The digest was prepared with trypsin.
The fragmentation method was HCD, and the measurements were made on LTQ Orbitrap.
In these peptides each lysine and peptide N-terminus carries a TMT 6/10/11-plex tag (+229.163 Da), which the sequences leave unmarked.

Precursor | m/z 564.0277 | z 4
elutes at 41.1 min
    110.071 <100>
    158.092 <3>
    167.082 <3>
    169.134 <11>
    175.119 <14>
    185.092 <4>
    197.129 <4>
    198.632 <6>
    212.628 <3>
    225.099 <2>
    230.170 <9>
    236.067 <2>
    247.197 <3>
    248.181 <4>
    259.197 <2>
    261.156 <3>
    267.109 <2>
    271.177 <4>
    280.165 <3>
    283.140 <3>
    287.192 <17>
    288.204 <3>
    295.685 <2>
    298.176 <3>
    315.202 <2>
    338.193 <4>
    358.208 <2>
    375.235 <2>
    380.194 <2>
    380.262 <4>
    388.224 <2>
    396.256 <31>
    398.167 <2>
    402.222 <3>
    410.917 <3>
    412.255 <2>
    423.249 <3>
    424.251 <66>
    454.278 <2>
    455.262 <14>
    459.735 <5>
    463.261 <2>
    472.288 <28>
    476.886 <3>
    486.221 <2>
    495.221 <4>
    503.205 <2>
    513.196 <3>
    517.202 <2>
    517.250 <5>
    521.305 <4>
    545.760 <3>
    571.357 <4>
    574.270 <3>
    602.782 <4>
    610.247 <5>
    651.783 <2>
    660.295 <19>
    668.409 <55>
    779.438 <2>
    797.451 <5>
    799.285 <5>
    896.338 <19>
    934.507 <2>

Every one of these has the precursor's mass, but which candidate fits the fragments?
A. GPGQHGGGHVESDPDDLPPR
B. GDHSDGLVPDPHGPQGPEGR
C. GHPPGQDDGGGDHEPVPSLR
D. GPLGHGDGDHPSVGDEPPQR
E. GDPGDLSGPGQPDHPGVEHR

Candidate C. Series b and y, matched ions: 2 for A, 3 for B, 22 for C, 2 for D and 3 for E.

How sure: 0.99
Labelled peaks: 110.071 -> imm. H | 158.092 -> y1-17 | 167.082 -> internal PS-18 | 169.134 -> internal PV-28 | 175.119 -> y1 | 185.092 -> internal PS | 197.129 -> internal PV | 212.628 -> b2(2+) | 230.170 -> whole tag | 259.197 -> a1 | 261.156 -> b3(2+) | 267.109 -> internal HE | 271.177 -> y2-17 | 280.165 -> internal PSL-18 | 283.140 -> internal PGQ | 287.192 -> b1 | 288.204 -> y2 | 298.176 -> internal PSL | 338.193 -> b5(2+) | 358.208 -> y3-17 | 375.235 -> y3 | 380.194 -> internal PPGQ | 396.256 -> a2 | 398.167 -> internal PGQD | 402.222 -> b6(2+) | 424.251 -> b2 | 454.278 -> y4-18 | 455.262 -> y4-17 | 459.735 -> b7(2+) | 472.288 -> y4 | 486.221 -> b13(3+) | 495.221 -> internal PPGQD | 513.196 -> internal PGQDD | 517.250 -> b8(2+) | 521.305 -> b3 | 545.760 -> b9(2+) | 571.357 -> y5 | 574.270 -> b10(2+) | 602.782 -> b11(2+) | 610.247 -> internal PPGQDD | 651.783 -> b12-17(2+) | 660.295 -> b12(2+) | 668.409 -> y6 | 779.438 -> y7-18 | 797.451 -> y7 | 934.507 -> y8